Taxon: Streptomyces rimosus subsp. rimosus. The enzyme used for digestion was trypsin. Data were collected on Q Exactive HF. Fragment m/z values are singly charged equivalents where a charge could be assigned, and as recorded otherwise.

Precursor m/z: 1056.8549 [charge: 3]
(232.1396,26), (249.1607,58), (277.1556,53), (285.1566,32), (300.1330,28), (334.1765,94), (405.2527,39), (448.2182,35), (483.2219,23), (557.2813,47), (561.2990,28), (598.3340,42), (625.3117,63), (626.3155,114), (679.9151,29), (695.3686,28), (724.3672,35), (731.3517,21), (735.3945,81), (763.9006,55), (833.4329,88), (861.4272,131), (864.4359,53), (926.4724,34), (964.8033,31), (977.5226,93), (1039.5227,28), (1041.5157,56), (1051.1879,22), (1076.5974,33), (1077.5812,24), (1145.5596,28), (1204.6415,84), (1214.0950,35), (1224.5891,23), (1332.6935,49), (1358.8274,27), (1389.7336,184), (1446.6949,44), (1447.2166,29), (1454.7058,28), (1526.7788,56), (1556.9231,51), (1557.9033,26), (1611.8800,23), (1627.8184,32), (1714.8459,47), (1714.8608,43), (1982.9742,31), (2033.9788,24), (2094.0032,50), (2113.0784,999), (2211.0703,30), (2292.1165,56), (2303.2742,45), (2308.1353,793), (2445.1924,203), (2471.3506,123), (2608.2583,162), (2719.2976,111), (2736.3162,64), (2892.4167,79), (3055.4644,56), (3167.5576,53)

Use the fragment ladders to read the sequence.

Charge 3+ and m/z 1056.8549 put the neutral mass of the precursor at 3167.543 Da.

From the C-terminus, the y series, with water plus one proton (19.018) as its origin:
y(n) 598.3340: +579.3162 = a gap, left open
y(n) 735.3945: +137.0605 = H
y(n) 864.4359: +129.0414 = E
y(n) 977.5226: +113.0867 = L/I
y(n) 1076.5974: +99.0748 = V
y(n) 1204.6415: +128.0441 = Q
y(n) 1332.6935: +128.0520 = Q
y(n) 1389.7336: +57.0401 = G
y(n) 1526.7788: +137.0452 = H
y(n) 1627.8184: +101.0396 = T
y(n) 1714.8608: +87.0424 = S
y(n) 1982.9742: +268.1134 = possibly H + M (order not shown)
y(n) 2211.0703: +228.0961 = possibly D + L/I, or E + V, or M + P, or N + N (order not shown)
y(n) 2308.1353: +97.0650 = P
y(n) 2445.1924: +137.0571 = H
y(n) 2608.2583: +163.0659 = Y
y(n) 2736.3162: +128.0579 = Q
y(n) 2892.4167: +156.1005 = possibly R, or G + V (order not shown)
y(n) 3055.4644: +163.0477 = Y
Remainder from the last y ion to MH+: 113.09 = L/I

b-ion ladder, read starting at the N-terminus, from a single proton (1.007):
b2 277.1556: +276.1483 = possibly L/I + Y (order not shown)
b3 334.1765: +57.0209 = G
b5 561.2990: +227.1225 = possibly A + R, or L/I + N, or Q + V (order not shown)
b6 724.3672: +163.0682 = Y
b7 861.4272: +137.0600 = H
b(n) 1454.7058: +593.2786 = a gap, left open

Between the cleavages of b 334.1765 and y 2736.3162, by the precursor mass: 99.06 = V

From these steps alone: LYGVQYHP(228.0961 Da)(268.1134 Da)STHGQQVLEH(579.3162 Da). Read L as L or I.

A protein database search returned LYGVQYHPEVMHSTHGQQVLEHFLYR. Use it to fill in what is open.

228.0961 = EV (calculated 228.111)
268.1134 = MH (calculated 268.099)
579.3162 = FLYR (calculated 579.317)
Calculated mass 3167.540 Da; observed 3167.543 Da.

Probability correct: 99%
Matched peaks:
249.16 a2
277.16 b2
285.16 internal GVQ
334.18 b3
448.22 internal YGVQ
561.30 b5
598.33 y4
695.37 y11^2
724.37 b6
735.39 y5
763.90 y12^2
833.43 a7
861.43 b7
864.44 y6
926.47 y15^2
964.80 y24^3
977.52 y7
1041.52 y17^2
1051.19 p-NH3^3
1076.60 y8
1145.56 y19-H2O^2
1204.64 y9
1214.10 y20-H2O^2
1332.69 y10
1389.73 y11
1446.69 y24^2
1454.71 b12
1526.78 y12
1627.82 y13
1714.86 y14
1982.97 y16
2211.07 y18
2308.14 y19
2445.19 y20
2608.26 y21
2719.30 y22-NH3
2736.32 y22
2892.42 y24
3055.46 y25